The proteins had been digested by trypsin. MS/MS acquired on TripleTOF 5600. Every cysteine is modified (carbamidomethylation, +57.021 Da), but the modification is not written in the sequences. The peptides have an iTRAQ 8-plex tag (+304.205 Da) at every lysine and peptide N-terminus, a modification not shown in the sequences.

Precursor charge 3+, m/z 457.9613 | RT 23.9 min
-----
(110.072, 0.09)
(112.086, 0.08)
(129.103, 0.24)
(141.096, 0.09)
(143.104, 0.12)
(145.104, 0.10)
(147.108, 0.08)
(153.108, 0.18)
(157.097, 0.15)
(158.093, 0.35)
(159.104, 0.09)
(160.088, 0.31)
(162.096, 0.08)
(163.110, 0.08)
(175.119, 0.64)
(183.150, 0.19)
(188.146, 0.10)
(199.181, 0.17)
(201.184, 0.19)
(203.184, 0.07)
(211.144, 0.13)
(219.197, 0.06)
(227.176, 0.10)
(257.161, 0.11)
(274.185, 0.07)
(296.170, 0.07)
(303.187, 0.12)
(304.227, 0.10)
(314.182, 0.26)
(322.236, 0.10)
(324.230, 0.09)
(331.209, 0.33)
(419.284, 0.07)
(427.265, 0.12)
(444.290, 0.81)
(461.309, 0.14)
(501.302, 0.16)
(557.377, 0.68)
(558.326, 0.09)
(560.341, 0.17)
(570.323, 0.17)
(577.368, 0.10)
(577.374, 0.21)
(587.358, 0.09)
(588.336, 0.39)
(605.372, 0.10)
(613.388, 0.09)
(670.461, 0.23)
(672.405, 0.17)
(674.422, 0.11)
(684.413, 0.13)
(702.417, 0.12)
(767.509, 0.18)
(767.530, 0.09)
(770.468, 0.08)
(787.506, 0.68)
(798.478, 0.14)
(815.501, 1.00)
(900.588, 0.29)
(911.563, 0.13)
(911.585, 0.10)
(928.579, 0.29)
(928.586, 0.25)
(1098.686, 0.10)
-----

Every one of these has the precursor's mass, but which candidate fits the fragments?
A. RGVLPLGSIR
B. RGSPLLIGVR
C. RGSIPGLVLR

B, peptide RGSPLLIGVR.

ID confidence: almost certain
Peak annotations: imm(R-17) 112.086, internal GV-28 129.103, internal GV 157.097, y1-17 158.093, y1 175.119, internal PL-28 183.150, internal LL-28 199.181, internal PL 211.144, internal LL 227.176, y2-17 257.161, y2 274.185, b3^2+ 303.187, y3-17 314.182, y3 331.209, y4-17 427.265, y4 444.290, b1 461.309, b2-17 501.302, y5 557.377, a3 577.374, b3-18 587.358, b3-17 588.336, b3 605.372, y6 670.461, a4 674.422, b4-18 684.413, b4 702.417, y7 767.509, a5 787.506, b5-17 798.478, b5 815.501, a6 900.588, y9 911.563, b6 928.586, b8 1098.686